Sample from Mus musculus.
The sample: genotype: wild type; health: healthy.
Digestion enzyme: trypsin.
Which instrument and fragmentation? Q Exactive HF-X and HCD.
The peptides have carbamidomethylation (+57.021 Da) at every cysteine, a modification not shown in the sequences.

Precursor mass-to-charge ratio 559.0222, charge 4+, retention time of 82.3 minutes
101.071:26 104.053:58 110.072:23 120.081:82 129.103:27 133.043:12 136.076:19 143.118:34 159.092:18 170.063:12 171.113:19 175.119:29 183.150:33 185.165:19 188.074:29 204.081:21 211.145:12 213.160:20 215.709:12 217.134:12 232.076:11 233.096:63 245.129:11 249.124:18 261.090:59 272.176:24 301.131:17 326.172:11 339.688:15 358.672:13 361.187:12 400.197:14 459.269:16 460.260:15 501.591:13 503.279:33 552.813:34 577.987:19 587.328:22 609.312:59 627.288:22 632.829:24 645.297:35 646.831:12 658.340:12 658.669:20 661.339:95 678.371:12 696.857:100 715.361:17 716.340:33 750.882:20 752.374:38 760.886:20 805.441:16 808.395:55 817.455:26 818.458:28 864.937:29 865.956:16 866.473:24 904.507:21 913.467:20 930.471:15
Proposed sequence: MEFPLN[Deamidated]AHFSKDEVQNAVR
Probability correct: 98%
Formula: C98H149N27O31S
Calculated monoisotopic mass: 2232.0634 Da
Precursor error: -1.6 ppm
Share of listed intensity explained: 38%
Bonds covered: 11 of 18
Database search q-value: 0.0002
Taxon: Mus musculus
Order taken from the database: M1-E2, F9-K11, D12-V14, N16-V18
Assigned peaks: 120.081 is Imm-F; 233.096 is a2; 261.090 is b2; 609.312 is y16^3; 104.053 is Imm-M; 808.395 is y14^2; 175.119 is y1; 864.937 is y15^2; 101.071 is Imm-Q; 110.072 is Imm-H; 587.328 is y5; 750.882 is y13^2; 658.669 is y17^3 iso1; 913.467 is y16^2; 715.361 is y12^2; 459.269 is y4; 930.471 is y8; 646.831 is y11^2; 658.340 is y17^3; 326.172 is int. PLN[Deamidated]